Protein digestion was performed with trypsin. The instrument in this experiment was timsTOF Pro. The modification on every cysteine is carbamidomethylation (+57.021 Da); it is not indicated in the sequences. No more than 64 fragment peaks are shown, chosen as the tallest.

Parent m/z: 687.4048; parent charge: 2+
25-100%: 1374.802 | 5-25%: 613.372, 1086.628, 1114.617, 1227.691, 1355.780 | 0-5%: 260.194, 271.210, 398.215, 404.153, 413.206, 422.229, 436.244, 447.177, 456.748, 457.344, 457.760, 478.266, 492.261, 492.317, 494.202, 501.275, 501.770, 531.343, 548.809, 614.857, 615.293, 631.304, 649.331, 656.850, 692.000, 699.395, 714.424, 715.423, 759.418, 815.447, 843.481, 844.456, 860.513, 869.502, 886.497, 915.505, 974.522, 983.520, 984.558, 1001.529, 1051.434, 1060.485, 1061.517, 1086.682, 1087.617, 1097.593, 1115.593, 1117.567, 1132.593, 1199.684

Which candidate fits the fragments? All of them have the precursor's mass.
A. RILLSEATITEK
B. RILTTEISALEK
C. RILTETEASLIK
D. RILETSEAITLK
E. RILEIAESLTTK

Option C, RILTETEASLIK.

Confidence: 0.99
Peak identities: 260.194 [y2], 531.343 [y5], 613.372 [b5], 714.424 [b6], 422.229 [b7++], 1001.529 [b9], 501.275 [b9++], 1114.617 [b10], 1227.691 [b11], 974.522 [y9-NH3], 1199.684 [y11-H2O], 983.520 [b9-H2O], 492.261 [b9-H2O++], 1097.593 [b10-NH3], 548.809 [b10-H2O++]